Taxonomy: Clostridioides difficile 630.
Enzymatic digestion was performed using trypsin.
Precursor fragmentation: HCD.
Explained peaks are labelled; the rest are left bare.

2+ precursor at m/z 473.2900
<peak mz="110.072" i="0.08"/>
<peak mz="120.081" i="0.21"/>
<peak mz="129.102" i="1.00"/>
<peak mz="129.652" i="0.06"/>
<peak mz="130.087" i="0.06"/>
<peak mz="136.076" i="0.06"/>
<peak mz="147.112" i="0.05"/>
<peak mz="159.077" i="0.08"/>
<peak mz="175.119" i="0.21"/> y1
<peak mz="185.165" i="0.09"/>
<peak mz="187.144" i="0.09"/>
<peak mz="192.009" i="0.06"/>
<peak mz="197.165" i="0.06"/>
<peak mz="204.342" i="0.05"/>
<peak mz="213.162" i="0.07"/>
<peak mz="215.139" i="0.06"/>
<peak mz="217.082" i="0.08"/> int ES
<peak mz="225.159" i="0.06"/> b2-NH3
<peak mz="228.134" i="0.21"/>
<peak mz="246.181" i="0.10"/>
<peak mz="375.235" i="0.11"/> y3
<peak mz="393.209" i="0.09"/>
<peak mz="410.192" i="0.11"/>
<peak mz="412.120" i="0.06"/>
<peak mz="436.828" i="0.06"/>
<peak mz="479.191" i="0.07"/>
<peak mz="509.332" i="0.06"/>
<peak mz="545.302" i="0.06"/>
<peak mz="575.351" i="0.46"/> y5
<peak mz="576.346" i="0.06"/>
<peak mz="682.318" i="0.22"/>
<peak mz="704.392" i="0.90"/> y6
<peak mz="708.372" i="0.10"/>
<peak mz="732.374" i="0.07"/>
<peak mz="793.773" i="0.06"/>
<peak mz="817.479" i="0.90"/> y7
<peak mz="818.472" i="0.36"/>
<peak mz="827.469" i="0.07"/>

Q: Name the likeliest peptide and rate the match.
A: KLESILSR (99%)

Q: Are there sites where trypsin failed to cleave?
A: missed=1; after K1.